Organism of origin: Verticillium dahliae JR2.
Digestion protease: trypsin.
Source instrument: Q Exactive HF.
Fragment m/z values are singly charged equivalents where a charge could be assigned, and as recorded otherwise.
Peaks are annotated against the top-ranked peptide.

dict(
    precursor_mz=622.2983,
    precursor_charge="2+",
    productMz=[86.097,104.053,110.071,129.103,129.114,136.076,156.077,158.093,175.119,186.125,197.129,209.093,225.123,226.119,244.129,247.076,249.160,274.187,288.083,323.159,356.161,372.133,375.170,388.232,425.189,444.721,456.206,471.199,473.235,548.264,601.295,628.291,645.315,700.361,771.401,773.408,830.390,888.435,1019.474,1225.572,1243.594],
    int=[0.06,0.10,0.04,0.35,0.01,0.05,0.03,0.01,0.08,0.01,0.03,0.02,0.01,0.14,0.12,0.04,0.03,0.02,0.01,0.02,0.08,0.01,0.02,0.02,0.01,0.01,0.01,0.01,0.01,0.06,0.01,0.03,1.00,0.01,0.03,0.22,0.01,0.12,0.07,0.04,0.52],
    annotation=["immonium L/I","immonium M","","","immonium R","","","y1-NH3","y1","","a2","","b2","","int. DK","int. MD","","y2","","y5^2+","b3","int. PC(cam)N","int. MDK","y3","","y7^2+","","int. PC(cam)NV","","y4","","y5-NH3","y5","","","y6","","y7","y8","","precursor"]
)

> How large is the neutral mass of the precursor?
Computed: 1242.582 Da. Method: (m/z − 1.00728) × 2.

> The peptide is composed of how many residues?
10 residues in total.

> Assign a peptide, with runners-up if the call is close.
#1 (pyro)-QLMDKPC(cam)NVR, probability 99%

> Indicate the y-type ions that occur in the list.
y1, y2, y3, y4, y5, y6, y7 and y8.